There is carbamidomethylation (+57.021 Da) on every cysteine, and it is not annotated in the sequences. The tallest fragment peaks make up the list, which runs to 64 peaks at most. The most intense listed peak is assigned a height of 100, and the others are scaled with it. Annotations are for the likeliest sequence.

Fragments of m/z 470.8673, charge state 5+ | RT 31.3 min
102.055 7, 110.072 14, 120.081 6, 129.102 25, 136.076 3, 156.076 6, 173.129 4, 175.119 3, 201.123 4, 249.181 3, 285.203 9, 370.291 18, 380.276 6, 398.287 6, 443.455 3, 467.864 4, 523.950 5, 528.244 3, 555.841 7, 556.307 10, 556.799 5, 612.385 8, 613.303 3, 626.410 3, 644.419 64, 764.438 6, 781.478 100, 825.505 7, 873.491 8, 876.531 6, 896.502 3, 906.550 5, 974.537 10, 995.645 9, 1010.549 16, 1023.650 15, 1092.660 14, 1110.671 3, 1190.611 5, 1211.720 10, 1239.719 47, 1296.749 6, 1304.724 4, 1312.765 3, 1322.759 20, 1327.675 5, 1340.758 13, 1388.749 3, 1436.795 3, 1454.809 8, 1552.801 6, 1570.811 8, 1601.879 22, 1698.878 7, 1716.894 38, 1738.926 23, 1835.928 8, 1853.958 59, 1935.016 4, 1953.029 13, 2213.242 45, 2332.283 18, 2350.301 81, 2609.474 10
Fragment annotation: 102.055 (E immonium) | 110.072 (H immonium) | 156.076 (y1) | 249.181 (b4^2+) | 285.203 (b2) | 370.291 (a3) | 380.276 (b3-H2O) | 398.287 (b3) | 523.950 (b14^3+) | 555.841 (b10^2+) | 556.307 (y9^2+) | 612.385 (b5) | 781.478 (y6) | 825.505 (b7) | 896.502 (y7) | 995.645 (a9) | 1010.549 (y8) | 1023.650 (b9) | 1092.660 (b10-H2O) | 1110.671 (b10) | 1211.720 (a11) | 1239.719 (b11) | 1312.765 (a12) | 1322.759 (b12-H2O) | 1327.675 (y11) | 1340.758 (b12) | 1436.795 (b13-H2O) | 1454.809 (b13) | 1552.801 (b14-NH3) | 1738.926 (y15) | 1853.958 (y16) | 1935.016 (y17-H2O) | 1953.029 (y17) | 2350.301 (precursor)
Interpretation: RKIVDGRVVSETNDTRVLRH
Probability correct: 99%
Modifications: none | Formula: C98H172N36O31 | Theoretical neutral mass: 2349.2989 Da | Precursor mass error: +0.5 ppm | Intensity explained: 62% | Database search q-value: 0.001 | Organism: Mus musculus | Order not shown by the fragments: R1-K2, G6-R7, T15-R19

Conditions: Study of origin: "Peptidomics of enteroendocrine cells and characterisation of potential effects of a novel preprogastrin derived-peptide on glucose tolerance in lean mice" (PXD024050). Sampled organism(s): Mus musculus. Enzyme field: none; sample not digested. Mass spectrometer used: Q Exactive.